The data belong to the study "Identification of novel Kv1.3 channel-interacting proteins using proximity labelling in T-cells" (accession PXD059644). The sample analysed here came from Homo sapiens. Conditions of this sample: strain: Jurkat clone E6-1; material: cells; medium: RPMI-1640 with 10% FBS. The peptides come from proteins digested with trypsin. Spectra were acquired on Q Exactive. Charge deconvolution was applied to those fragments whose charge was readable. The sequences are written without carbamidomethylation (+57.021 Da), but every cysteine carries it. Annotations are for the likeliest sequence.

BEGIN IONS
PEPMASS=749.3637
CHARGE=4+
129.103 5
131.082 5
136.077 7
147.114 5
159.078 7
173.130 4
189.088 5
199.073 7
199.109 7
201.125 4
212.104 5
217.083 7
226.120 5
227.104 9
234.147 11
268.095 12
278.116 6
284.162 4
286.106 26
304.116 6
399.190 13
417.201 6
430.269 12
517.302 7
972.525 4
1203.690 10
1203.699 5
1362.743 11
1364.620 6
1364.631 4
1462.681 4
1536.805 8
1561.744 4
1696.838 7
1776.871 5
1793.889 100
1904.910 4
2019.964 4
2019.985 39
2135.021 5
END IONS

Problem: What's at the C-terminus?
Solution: The residue is lysine (K).

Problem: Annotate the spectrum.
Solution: 147.11 (y1 +K), 234.15 (y2 +S), 430.27 (y4 +PV), 517.30 (y5 +S), 972.53 (y9), 1362.74 (y12 +PHR), 1536.81 (y14 +SS), 1696.84 (y15 +C), 1793.89 (y16 +P), 2019.99 (y18 +PE), 2135.02 (y19 +D), 217.08 (b2 +DT), 304.12 (b3 +S), 417.20 (b4 +L), 129.10 (y1-H2O), 1776.87 (y16-NH3), 1904.91 (y17-H2O), 199.07 (b2-H2O), 286.11 (b3-H2O), 399.19 (b4-H2O), 189.09 (a2), 131.08 (int(AS-CO)), 159.08 (int(AS)), 173.13 (int(SL-CO)), 199.11 (int(PE-CO)), 201.13 (int(SL)), 226.12 (int(PQ)), 227.10 (int(PE)), 284.16 (int(VSP))

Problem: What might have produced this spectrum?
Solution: DTSLLASATDPEPCSSPHRPQMVSPVSK [very strong]